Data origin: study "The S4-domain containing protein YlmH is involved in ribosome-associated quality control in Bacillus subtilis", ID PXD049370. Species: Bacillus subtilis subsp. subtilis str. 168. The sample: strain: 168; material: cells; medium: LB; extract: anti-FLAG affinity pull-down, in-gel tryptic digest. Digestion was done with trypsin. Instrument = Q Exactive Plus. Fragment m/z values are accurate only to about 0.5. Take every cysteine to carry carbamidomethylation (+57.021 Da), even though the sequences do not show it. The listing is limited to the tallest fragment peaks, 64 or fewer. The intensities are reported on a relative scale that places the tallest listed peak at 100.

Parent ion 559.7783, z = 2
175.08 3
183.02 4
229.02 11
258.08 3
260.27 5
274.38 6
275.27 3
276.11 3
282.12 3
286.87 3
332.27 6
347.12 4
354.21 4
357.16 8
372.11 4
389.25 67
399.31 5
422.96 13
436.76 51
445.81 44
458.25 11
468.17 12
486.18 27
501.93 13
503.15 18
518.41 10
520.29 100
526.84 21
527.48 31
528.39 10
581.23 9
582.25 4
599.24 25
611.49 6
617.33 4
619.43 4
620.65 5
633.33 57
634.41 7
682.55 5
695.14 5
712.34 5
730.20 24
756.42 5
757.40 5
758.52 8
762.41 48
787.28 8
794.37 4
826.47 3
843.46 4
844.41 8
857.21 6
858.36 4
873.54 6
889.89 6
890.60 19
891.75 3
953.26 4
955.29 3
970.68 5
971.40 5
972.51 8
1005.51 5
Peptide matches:
- LDQEIMGNAK 99%
Bonds covered: 8 of 9
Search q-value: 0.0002
Source protein: Methyl-accepting chemotaxis protein McpB (mcpB, P39215)
Location: 44-53
Protein's organism: Bacillus subtilis
Observed mass: 1117.542 Da
Order not shown by the fragments: N8-A9
Identified fragments: 520.29 y5, 389.25 y4, 633.33 y6, 436.76 y8-H2O 2+, 762.41 y7, 445.81 y8 2+, 486.18 b4, 599.24 b5, 730.20 b6, 890.60 y8, 503.15 y9 2+ or y5-NH3, 468.17 b4-H2O, 458.25 a4, 229.02 b2, 581.23 b5-H2O, 357.16 b3, 972.51 b9, 787.28 b7, 634.41 y6 M+1, 332.27 y3, 1005.51 y9, 712.34 b6-H2O, 891.75 y8 M+1